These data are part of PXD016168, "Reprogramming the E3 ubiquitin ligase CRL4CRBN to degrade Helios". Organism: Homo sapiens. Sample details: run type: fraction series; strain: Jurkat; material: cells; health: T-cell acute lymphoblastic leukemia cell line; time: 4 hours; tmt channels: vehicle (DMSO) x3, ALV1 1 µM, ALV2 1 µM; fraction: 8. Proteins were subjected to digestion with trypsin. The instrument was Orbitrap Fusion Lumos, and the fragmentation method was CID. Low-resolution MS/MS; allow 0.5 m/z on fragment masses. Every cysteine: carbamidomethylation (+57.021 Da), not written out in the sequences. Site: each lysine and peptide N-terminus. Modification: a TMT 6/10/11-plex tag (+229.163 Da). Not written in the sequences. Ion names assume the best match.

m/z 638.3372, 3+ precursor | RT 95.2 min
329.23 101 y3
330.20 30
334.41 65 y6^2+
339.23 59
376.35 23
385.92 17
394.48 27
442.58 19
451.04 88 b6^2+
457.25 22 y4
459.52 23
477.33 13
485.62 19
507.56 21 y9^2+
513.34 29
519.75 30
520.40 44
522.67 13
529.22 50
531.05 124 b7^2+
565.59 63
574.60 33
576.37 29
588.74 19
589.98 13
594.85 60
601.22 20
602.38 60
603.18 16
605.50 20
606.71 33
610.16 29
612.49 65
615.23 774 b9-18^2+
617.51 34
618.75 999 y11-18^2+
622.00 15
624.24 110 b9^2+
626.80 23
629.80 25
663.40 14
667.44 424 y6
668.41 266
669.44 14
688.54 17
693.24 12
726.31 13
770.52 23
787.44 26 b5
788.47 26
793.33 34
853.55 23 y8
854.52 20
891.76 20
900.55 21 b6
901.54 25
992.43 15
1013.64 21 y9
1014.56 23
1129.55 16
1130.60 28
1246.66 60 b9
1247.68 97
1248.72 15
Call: MSPNQLCSVPLQPGR
Confidence in the match: 0.90
Molecular formula: C78[13C]4H138N23[15N]O24S2
Calculated monoisotopic mass: 1911.9862 Da
Precursor error: +1.9 ppm
Cleavages seen: 6 of 14
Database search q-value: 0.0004
From protein: Isoform 4 of Protein PAT1 homolog 1 (PATL1, Q86TB9-4)
Protein's organism: Homo sapiens
Measured neutral mass: 1911.990 Da